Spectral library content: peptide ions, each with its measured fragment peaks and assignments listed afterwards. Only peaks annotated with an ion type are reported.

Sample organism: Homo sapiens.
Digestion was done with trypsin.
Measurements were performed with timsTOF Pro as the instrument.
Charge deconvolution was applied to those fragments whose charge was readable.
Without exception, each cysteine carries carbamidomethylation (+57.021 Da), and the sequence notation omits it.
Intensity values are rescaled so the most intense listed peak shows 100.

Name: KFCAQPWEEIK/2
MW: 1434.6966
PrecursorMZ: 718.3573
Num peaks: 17
413.182 6 internal-PWE
518.281 6 y4
542.226 6 internal-PWEE
618.275 5 b5-NH3
635.299 8 b5
783.403 3 y6-H2O
801.417 27 y6
912.442 4 y7-NH3
918.432 6 b7
929.473 2 y7
1000.503 5 y8
1047.470 3 b8
1159.493 2 b9-NH3
1160.543 7 y9
1176.523 5 b9
1307.611 4 y10
1435.712 100 prec
Probability correct: 99%

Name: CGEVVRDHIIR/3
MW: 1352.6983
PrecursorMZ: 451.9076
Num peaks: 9
401.288 7 y3
495.797 3 y8-NH3²⁺
538.344 8 y4
653.377 9 y5
908.542 26 y7
1007.609 25 y8
1118.649 7 y9-H2O
1136.655 42 y9
1193.679 100 y10
Probability correct: 99%

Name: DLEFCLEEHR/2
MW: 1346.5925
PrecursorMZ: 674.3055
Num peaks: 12
330.163 8 a3
358.160 30 b3
441.217 10 y3
551.241 26 y8-H2O²⁺
560.245 10 y8²⁺
570.265 42 y4
683.347 35 y5
843.381 100 y6
990.449 63 y7
1102.478 7 y8-NH3
1119.473 7 y8
1232.584 8 y9
Probability correct: 99%